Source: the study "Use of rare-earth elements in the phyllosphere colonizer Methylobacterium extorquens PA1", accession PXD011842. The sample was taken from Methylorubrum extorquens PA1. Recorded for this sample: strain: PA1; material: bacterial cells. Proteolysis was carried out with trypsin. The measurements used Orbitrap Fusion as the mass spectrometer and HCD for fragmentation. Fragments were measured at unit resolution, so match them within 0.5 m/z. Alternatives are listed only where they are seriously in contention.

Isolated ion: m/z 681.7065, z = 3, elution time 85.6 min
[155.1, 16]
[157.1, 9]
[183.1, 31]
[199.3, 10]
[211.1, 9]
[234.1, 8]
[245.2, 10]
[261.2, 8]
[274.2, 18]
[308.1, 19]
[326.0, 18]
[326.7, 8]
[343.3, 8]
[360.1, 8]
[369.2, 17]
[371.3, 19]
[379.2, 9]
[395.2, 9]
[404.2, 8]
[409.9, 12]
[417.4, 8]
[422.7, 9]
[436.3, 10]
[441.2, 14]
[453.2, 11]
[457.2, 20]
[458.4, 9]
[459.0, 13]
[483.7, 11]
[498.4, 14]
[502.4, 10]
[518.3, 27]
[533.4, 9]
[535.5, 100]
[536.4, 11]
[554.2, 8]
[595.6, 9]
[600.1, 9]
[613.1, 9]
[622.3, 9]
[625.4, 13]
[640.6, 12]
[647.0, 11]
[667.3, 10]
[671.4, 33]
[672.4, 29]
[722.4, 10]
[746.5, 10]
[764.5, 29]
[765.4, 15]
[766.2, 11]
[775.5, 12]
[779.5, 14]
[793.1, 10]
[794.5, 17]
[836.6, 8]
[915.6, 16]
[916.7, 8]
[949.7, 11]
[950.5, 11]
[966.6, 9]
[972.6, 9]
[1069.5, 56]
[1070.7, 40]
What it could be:
1. QAADAPPLPLPGPFPVATQR: fairly high, 90%
Mods: none
Formula: C94H147N25O26
Theoretical neutral mass: 2042.0949 Da
Precursor mass error: +1.3 ppm
Observed mass: 2042.098 Da
Residues whose order the peaks leave open: Q1-A5, P7-L8, P9-L10, P15-A17, T18-R20
Matched peaks: 404.2 (y3), 671.4 (y6), 409.9 (y7++), 915.6 (y8), 972.6 (y9), 1069.5 (y10), 535.5 (y10++), 640.6 (y12++), 794.5 (y15++), 457.2 (b5), 554.2 (b6), 764.5 (b8), 157.1 (y1-H2O), 183.1 (b2-NH3), 369.2 (b4-NH3), 765.4 (b8 isotope), 916.7 (y8 isotope), 1070.7 (y10 isotope)